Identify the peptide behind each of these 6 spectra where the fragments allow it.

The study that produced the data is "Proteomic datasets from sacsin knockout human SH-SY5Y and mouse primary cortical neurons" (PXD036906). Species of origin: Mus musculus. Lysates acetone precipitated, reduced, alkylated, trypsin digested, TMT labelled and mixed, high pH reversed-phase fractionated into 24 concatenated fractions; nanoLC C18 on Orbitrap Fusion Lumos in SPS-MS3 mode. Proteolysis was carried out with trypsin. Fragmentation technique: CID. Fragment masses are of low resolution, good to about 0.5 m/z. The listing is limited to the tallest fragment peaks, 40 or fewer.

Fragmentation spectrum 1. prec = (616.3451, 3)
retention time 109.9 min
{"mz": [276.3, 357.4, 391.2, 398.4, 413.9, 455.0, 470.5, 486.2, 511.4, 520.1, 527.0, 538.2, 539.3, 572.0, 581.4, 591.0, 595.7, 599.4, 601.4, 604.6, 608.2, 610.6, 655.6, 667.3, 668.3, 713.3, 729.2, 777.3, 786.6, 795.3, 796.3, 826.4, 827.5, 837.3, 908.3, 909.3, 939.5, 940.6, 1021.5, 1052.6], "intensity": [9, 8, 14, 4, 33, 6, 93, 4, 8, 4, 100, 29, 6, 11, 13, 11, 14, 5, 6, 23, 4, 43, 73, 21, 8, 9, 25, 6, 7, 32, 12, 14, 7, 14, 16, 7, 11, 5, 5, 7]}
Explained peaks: 276.3 is y2, 391.2 is y3, 538.2 is y4, 667.3 is y5, 795.3 is y6, 398.4 is y6²⁺, 908.3 is y7, 1021.5 is y8, 511.4 is y8²⁺, 486.2 is b2, 713.3 is b4, 357.4 is b4²⁺, 826.4 is b5, 413.9 is b5²⁺, 939.5 is b6, 470.5 is b6²⁺, 1052.6 is b7, 527.0 is b7²⁺, 591.0 is b8²⁺, 655.6 is b9²⁺, 729.2 is b10²⁺, 786.6 is b11²⁺, 837.3 is b12²⁺, 520.1 is y4-H2O, 610.6 is precursor-H2O³⁺, 539.3 is y4 iso1, 668.3 is y5 iso1, 796.3 is y6 iso1, 827.5 is b5 iso1, 909.3 is y7 iso1, 940.6 is b6 iso1
Best match: [TMT6plex]-QQVQILLQEFDTR (99%)
Modified residues: a TMT 6/10/11-plex tag on the N-terminus
From protein: Dystonin (Dst, Q91ZU6)
Position in protein: 4597-4609
Protein's organism: Mus musculus

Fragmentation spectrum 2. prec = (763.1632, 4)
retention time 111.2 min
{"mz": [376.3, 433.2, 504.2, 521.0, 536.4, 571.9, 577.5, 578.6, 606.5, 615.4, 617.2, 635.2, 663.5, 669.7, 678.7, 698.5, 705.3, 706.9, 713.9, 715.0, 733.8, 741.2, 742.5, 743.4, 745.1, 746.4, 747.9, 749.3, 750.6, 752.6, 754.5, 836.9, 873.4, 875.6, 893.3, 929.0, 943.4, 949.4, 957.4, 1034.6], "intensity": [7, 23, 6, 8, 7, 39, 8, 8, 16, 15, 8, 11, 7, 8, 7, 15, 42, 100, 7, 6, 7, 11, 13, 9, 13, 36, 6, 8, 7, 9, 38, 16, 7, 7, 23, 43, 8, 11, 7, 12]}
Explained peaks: 745.1 is y14²⁺, 875.6 is y17²⁺, 521.0 is b10²⁺, 577.5 is b11²⁺, 698.5 is y6-NH3, 893.3 is b18-H2O²⁺, 949.4 is y18²⁺ or b19-H2O²⁺
Best match: [TMT6plex]-AGSVPSLAAGLFFGGLAGLGAYQLSQDPR (60%); or other (40%)

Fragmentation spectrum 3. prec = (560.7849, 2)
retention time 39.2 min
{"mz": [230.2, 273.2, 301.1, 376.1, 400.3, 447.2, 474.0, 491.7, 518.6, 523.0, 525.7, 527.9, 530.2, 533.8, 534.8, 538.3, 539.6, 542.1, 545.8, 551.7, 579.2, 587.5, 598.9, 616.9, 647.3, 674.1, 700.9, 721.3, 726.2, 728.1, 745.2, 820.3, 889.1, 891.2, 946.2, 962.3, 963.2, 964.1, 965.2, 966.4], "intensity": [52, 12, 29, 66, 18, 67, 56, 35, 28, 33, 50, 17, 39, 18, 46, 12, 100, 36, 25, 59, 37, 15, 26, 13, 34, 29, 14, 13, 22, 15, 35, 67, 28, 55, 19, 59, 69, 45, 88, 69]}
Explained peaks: 542.1 is y4, 728.1 is y6, 579.2 is b3, 726.2 is b4, 889.1 is b5, 946.2 is b6, 551.7 is precursor-H2O²⁺
Best match: [TMT6plex]-YGEFYGR (90%)
Modified residues: a TMT 6/10/11-plex tag on the N-terminus
From protein: Ryanodine receptor 2 (Ryr2, E9Q401)
Position in protein: 4656-4662
Protein's organism: Mus musculus

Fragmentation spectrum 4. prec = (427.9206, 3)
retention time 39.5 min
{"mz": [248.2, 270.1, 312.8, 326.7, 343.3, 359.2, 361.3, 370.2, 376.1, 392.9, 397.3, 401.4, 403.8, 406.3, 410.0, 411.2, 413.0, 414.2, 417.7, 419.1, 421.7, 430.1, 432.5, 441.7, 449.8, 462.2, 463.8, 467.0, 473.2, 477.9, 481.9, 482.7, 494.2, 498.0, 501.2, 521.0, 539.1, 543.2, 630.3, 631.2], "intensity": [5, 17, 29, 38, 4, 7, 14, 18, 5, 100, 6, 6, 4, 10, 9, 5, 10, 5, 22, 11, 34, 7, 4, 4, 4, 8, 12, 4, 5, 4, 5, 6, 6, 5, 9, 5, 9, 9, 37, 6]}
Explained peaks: 359.2 is y3, 430.1 is y4, 543.2 is y5, 630.3 is y6, 539.1 is b3, 326.7 is b4²⁺, 370.2 is b5²⁺, 462.2 is b7²⁺, 361.3 is b5-H2O²⁺, 417.7 is b6-H2O²⁺, 270.1 is y2-H2O or b3²⁺, 421.7 is precursor-H2O³⁺, 631.2 is y6 iso1
Best match: [TMT6plex]-GHDISLAALR (99%)
Modified residues: a TMT 6/10/11-plex tag on the N-terminus
From protein: mRNA-decapping enzyme 1B (Dcp1b, Q3U564)
Position in protein: 13-22
Protein's organism: Mus musculus

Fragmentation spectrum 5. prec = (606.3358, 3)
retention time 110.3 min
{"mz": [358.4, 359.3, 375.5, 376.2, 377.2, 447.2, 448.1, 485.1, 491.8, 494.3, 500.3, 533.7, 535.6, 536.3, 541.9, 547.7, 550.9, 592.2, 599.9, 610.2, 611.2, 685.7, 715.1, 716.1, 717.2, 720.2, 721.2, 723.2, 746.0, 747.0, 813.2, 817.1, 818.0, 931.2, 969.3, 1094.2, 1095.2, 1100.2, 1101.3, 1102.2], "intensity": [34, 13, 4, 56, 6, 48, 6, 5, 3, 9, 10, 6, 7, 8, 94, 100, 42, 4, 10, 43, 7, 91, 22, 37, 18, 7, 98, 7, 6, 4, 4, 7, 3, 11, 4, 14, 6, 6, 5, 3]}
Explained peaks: 376.2 is y1, 447.2 is y2, 610.2 is y3, 723.2 is y4, 931.2 is b6, 1094.2 is b7, 547.7 is b7²⁺, 685.7 is b9²⁺, 721.2 is b10²⁺, 592.2 is y3-H2O, 485.1 is b2-H2O, 377.2 is y1 iso1, 448.1 is y2 iso1, 611.2 is y3 iso1, 1095.2 is b7 iso1
Best match: [TMT6plex]-C[Carbamidomethyl]LELADYLYAK[TMT6plex] (99%)
Modified residues: a TMT 6/10/11-plex tag on the N-terminus, carbamidomethylation on C1 and a TMT 6/10/11-plex tag on K11
From protein: Glutamate decarboxylase 1 (Gad1, P48318)
Position in protein: 482-492
Protein's organism: Mus musculus

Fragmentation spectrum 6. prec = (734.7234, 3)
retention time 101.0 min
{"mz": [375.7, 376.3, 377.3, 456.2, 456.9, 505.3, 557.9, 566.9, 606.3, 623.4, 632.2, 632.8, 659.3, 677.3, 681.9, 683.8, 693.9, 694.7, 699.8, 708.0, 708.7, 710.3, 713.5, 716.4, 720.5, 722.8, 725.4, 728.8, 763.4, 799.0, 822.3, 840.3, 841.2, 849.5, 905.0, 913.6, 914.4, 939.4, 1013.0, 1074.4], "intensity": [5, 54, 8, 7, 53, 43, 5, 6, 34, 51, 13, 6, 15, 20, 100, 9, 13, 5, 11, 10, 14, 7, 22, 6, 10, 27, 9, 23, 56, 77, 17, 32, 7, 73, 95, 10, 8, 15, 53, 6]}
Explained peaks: 376.3 is y1, 505.3 is y2, 606.3 is y3, 677.3 is y4, 840.3 is y5, 939.4 is y6, 632.2 is b9²⁺, 681.9 is b10²⁺, 763.4 is b11²⁺, 799.0 is b12²⁺, 849.5 is b13²⁺, 659.3 is y4-H2O, 566.9 is b8-H2O²⁺, 623.4 is b9-H2O²⁺, 905.0 is b14-H2O²⁺, 728.8 is precursor-H2O³⁺, 377.3 is y1 iso1, 841.2 is y5 iso1
Best match: [TMT6plex]-IAEVC[Carbamidomethyl]C[Carbamidomethyl]TSIVYATEK[TMT6plex] (75%); or [TMT6plex]-LAEVC[Carbamidomethyl]C[Carbamidomethyl]TSIVYATEK[TMT6plex] (10%)
The I/L forms fit the peaks equally well.